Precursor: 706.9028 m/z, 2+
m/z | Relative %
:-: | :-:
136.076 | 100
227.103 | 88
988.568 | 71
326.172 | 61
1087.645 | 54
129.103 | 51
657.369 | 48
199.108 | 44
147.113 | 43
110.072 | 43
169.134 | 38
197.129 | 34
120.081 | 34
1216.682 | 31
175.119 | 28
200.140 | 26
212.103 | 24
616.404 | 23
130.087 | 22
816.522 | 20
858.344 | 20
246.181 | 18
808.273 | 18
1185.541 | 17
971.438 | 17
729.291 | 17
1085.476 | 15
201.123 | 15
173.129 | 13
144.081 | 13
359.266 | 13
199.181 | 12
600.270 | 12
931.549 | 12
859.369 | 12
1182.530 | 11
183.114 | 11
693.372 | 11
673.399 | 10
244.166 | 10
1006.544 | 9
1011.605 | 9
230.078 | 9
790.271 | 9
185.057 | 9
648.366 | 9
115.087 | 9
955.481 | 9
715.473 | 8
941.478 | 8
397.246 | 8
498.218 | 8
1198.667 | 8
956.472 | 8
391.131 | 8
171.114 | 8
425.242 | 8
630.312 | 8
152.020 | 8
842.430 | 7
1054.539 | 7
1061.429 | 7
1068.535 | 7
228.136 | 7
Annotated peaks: 147.113 is y1 +K | 246.181 is y2 +V | 359.266 is y3 +L | 616.404 is y6 +SGL | 715.473 is y7 +V | 816.522 is y8 +T | 931.549 is y9 +D | 988.568 is y10 +G | 1087.645 is y11 +V | 1216.682 is y12 +E | 657.369 is y13++ +P | 197.129 is b2 +VP | 326.172 is b3 +E | 425.242 is b4 +V | 1054.539 is b11 | 129.103 is y1-H2O | 130.087 is y1-NH3 | 1198.667 is y12-H2O | 648.366 is y13-H2O++ | 169.134 is a2 | 397.246 is a4 | 498.218 is PEVGD internal
Rank 1: VPEVGDTVSGLLVK, leaning, 65%; or VPEVGESVSGLLVK, doubtful, 30%
Another sequence also explains some of the peaks.
Neutral mass: 1411.791 Da

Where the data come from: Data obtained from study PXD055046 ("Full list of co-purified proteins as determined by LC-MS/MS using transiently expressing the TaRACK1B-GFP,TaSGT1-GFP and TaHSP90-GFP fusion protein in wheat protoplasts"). Sample source (organism): Triticum aestivum. GFP-tagged wheat proteins TaRACK1B, TaSGT1 and TaHSP90 were transiently expressed in wheat protoplasts and immunoprecipitated to identify their co-purifying interacting proteins by LC-MS/MS. Each run holds the pull-down of one bait protein. Sample conditions: material: protoplasts; genotype: transient expression of TaSGT1-GFP; treatment: bait TaSGT1-GFP; time: 16 h after transfection; extract: immunoprecipitation eluate. The enzyme used for digestion was trypsin. How were the ions fragmented? By HCD.